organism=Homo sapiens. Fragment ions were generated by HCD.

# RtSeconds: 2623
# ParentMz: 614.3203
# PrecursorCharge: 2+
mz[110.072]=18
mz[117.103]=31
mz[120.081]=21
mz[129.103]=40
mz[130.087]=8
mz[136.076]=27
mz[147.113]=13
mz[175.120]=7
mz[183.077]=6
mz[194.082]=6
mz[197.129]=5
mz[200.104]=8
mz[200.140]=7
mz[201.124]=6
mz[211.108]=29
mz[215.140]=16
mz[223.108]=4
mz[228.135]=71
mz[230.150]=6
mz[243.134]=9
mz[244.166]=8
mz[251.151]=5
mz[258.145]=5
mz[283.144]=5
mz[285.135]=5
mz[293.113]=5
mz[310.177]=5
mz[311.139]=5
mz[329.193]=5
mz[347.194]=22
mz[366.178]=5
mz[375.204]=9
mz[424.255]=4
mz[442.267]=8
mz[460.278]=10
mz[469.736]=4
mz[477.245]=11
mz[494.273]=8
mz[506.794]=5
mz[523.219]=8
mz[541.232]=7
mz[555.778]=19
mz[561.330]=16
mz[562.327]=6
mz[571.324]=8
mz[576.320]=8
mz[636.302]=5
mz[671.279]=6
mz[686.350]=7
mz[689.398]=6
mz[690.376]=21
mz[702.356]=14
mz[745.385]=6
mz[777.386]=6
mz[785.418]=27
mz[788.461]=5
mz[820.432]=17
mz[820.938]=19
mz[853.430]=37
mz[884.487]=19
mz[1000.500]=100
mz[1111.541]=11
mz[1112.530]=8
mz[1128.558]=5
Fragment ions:
y1 +K 147.11
y3 +AE 347.19
y4 +I 460.28
y5 +T 561.33
y6 +E 690.38
y7 +Y 853.43
y8 +F 1000.50
y9 +Q 1128.56
b2 +VQ 228.14
b3 +F 375.20
y1-H2O 129.10
y1-NH3 130.09
y2-H2O 258.15
y4-H2O 442.27
y9-NH3 1111.54
y9-H2O 2+ 555.78
b2-NH3 211.11
a2 200.14
int(TI-H2O) 197.13
int(TI) 215.14
int(FY-CO) 283.14
int(YE) 293.11
int(FY) 311.14
int(FYET) 541.23
imm. F 120.08
imm. Y 136.08
Candidate sequences:
- VQFYETIAEK | 0.99
Modifications: none
Chemical formula: C57H86N12O18
Calculated mass: 1226.6183 Da
Explained intensity: 60%
Bond coverage: 8 of 9
Source protein: Sorting nexin-9 (SNX9, Q9Y5X1)
Precursor neutral mass: 1226.626 Da
Residues whose order the peaks leave open: A8-E9